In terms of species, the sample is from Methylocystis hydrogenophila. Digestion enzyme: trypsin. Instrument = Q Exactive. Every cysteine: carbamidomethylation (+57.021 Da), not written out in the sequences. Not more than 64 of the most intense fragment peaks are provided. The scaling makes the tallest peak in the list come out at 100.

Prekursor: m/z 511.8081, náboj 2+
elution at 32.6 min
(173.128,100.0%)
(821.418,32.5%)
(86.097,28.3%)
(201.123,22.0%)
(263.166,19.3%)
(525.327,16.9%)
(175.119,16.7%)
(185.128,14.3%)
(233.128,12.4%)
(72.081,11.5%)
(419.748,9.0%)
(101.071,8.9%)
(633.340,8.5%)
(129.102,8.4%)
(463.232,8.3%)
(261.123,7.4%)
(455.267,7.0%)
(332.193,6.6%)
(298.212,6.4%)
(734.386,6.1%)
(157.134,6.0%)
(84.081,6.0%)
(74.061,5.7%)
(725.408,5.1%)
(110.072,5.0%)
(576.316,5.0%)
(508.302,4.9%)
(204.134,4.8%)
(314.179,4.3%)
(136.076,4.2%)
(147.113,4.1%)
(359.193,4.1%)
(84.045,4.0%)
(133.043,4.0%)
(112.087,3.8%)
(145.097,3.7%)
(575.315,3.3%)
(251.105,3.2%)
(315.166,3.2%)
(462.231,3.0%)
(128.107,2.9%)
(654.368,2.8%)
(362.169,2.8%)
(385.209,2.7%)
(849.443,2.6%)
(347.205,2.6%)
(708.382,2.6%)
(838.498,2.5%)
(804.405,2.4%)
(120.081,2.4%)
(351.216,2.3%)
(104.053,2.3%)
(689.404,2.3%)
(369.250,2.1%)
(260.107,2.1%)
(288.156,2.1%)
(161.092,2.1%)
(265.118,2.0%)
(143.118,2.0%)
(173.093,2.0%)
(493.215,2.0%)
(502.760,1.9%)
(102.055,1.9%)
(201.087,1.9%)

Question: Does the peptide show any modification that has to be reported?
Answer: No, there is none to report.

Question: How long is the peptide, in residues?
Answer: 9 residues in total.

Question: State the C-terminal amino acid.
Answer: Arginine [R].

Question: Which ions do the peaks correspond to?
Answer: {"y1": 175.119, "y4": 525.327, "y4²⁺": 263.166, "y5": 654.368, "y6": 725.408, "y7²⁺": 419.748, "y8²⁺": 455.267, "b2": 185.128, "b3": 298.212, "b4": 369.250, "y4-NH3": 508.302, "y6-NH3": 708.382, "a2": 157.134, "internal PPR": 351.216, "internal ALAE": 385.209, "E-H2O immonium": 84.045, "L/I immonium": 86.097, "E immonium": 102.055, "R-NH3 immonium": 112.087}

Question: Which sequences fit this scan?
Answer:
#1 LALAEPPRR (very high, 99%)

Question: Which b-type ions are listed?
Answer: b2, b3 and b4.